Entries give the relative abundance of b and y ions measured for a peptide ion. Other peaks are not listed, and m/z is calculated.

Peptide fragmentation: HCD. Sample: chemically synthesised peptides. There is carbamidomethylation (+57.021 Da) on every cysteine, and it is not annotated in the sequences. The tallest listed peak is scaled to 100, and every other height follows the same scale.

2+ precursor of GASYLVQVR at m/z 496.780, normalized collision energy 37
<pre>
129.0659 (19) = b(2)
175.1190 (22) = y(1)
216.0979 (15) = b(3)
274.1874 (10) = y(2)
307.7029 (1) = y(5)²⁺
379.1612 (2) = b(4)
389.2345 (1) = y(6)²⁺
402.2459 (33) = y(3)
468.2691 (1) = y(8)²⁺
492.2453 (1) = b(5)
501.3144 (97) = y(4)
591.3137 (1) = b(6)
614.3984 (100) = y(5)
777.4617 (24) = y(6)
864.4938 (21) = y(7)
</pre>

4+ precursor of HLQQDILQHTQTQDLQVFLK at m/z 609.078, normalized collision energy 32
<pre>
147.1128 (28) = y(1)
190.1080 (1) = b(3)²⁺
251.1503 (49) = b(2)
253.6705 (1) = y(4)²⁺
254.1373 (5) = b(4)²⁺
260.1969 (25) = y(2)
311.6508 (20) = b(5)²⁺
317.6998 (1) = y(5)²⁺
368.1928 (5) = b(6)²⁺
374.2418 (4) = y(6)²⁺
379.2088 (27) = b(3)
407.2653 (43) = y(3)
424.7349 (3) = b(7)²⁺
431.7553 (1) = y(7)²⁺
481.9161 (6) = b(12)³⁺
506.3337 (38) = y(4)
507.2674 (15) = b(4)
557.2936 (9) = b(9)²⁺
562.9446 (4) = b(14)³⁺
607.8174 (13) = b(10)²⁺
622.2944 (100) = b(5)
634.3923 (53) = y(5)
671.8467 (28) = b(11)²⁺
722.3706 (18) = b(12)²⁺
725.3712 (1) = b(18)³⁺
729.3910 (11) = y(12)²⁺
735.3784 (33) = b(6)
747.4763 (23) = y(6)
786.3999 (6) = b(13)²⁺
793.4203 (2) = y(13)²⁺
843.9133 (52) = b(14)²⁺
848.4625 (7) = b(7)
849.9623 (13) = y(14)²⁺
862.5033 (44) = y(7)
900.4554 (7) = b(15)²⁺
906.5043 (2) = y(15)²⁺
964.0178 (1) = y(16)²⁺
964.4847 (6) = b(16)²⁺
976.5211 (8) = b(8)
990.5618 (3) = y(8)
1014.0189 (1) = b(17)²⁺
1091.6095 (3) = y(9)
1113.5800 (3) = b(9)
1219.6681 (1) = y(10)
1320.7158 (3) = y(11)
1457.7747 (1) = y(12)
</pre>

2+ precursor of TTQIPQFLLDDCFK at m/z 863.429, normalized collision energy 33
<pre>
147.1128 (2) = y(1)
203.1026 (7) = b(2)
294.1812 (4) = y(2)
331.1612 (49) = b(3)
444.2453 (13) = b(4)
454.2119 (12) = y(3)
541.2980 (1) = b(5)
569.2388 (17) = y(4)
593.2841 (1) = y(9)²⁺
641.8105 (15) = y(10)²⁺
684.2657 (18) = y(5)
698.3525 (2) = y(11)²⁺
797.3498 (19) = y(6)
816.4250 (1) = b(7)
910.4339 (14) = y(7)
1057.5023 (19) = y(8)
1185.5609 (4) = y(9)
1282.6136 (100) = y(10)
1395.6978 (5) = y(11)
1523.7562 (1) = y(12)
</pre>

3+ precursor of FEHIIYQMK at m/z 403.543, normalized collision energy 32
<pre>
136.0755 (100) = imm. Y
147.1128 (55) = y(1)
207.5922 (2) = b(3)²⁺
278.1533 (36) = y(2)
406.2119 (13) = y(3)
414.1772 (90) = b(3)
466.7548 (6) = y(7)²⁺
527.2612 (22) = b(4)
531.2761 (3) = y(8)²⁺
569.2752 (44) = y(4)
640.3453 (9) = b(5)
682.3593 (24) = y(5)
795.4433 (17) = y(6)
</pre>

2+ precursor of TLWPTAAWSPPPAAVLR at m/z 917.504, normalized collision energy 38
<pre>
175.1190 (12) = y(1)
215.1390 (9) = b(2)
288.2030 (4) = y(2)
387.2714 (2) = y(3)
401.2183 (3) = b(3)
410.7556 (4) = y(8)²⁺
458.3085 (3) = y(4)
498.2711 (3) = b(4)
626.3984 (6) = y(6)
670.3559 (1) = b(6)
723.4512 (15) = y(7)
820.5040 (100) = y(8)
907.5359 (62) = y(9)
1093.6152 (36) = y(10)
1164.6523 (23) = y(11)
1235.6896 (9) = y(12)
1336.7372 (6) = y(13)
1433.7899 (17) = y(14)
</pre>

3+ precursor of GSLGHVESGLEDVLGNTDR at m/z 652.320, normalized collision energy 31
<pre>
175.1190 (15) = y(1)
258.1448 (2) = b(3)
338.1747 (6) = y(6)²⁺
391.1936 (2) = y(3)
452.2252 (3) = b(5)
469.2405 (3) = b(10)²⁺
505.2365 (10) = y(4)
533.7618 (2) = b(11)²⁺
551.2936 (9) = b(6)
562.2579 (100) = y(5)
591.2753 (20) = b(12)²⁺
640.8095 (3) = b(13)²⁺
675.3420 (70) = y(6)
680.3362 (11) = b(7)
767.3682 (6) = b(8)
774.4105 (9) = y(7)
824.3897 (14) = b(9)
889.4374 (16) = y(8)
937.4738 (21) = b(10)
1018.4800 (6) = y(9)
1066.5164 (3) = b(11)
1181.5433 (27) = b(12)
1280.6117 (11) = b(13)
</pre>

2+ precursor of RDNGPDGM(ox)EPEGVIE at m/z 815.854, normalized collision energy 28
<pre>
148.0604 (16) = y(1)
261.1445 (100) = y(2)
272.1353 (4) = b(2)
360.2129 (2) = y(3)
386.1783 (6) = b(3)
417.2344 (4) = y(4)
430.1718 (2) = b(8)²⁺
443.1997 (7) = b(4)
494.6931 (9) = b(9)²⁺
540.2525 (2) = b(5)
543.2195 (6) = b(10)²⁺
607.7408 (17) = b(11)²⁺
636.2515 (70) = b(12)²⁺
643.3297 (30) = y(6)
655.2794 (28) = b(6)
685.7857 (67) = b(13)²⁺
712.3009 (4) = b(7)
742.3278 (12) = b(14)²⁺
772.3723 (4) = y(7)
859.3363 (18) = b(8)
976.4292 (1) = y(9)
988.3789 (89) = b(9)
1085.4316 (1) = b(10)
1188.5089 (1) = y(11)
1214.4742 (20) = b(11)
1245.5304 (1) = y(12)
1271.4957 (32) = b(12)
1370.5641 (71) = b(13)
1483.6482 (2) = b(14)
</pre>

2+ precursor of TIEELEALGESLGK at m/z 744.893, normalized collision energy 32
<pre>
147.1128 (10) = y(1)
204.1343 (28) = y(2)
215.1390 (87) = b(2)
317.2183 (14) = y(3)
344.1816 (35) = b(3)
404.2504 (35) = y(4)
473.2242 (30) = b(4)
533.2930 (14) = y(5)
586.3083 (7) = b(5)
590.3144 (93) = y(6)
703.3985 (47) = y(7)
715.3509 (3) = b(6)
774.4356 (66) = y(8)
786.3880 (4) = b(7)
903.4782 (100) = y(9)
1016.5623 (50) = y(10)
1145.6049 (32) = y(11)
1274.6475 (68) = y(12)
</pre>

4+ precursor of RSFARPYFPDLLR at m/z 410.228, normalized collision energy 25
<pre>
175.1190 (10) = y(1)
201.1472 (1) = y(3)²⁺
288.2030 (20) = y(2)
307.1870 (29) = y(5)²⁺
309.6772 (4) = b(5)²⁺
358.2036 (3) = b(6)²⁺
391.2088 (1) = b(3)
401.2871 (33) = y(3)
439.7352 (95) = b(7)²⁺
513.2694 (100) = b(8)²⁺
516.3140 (33) = y(4)
613.3668 (32) = y(5)
619.3093 (31) = b(10)²⁺
675.8513 (1) = b(11)²⁺
</pre>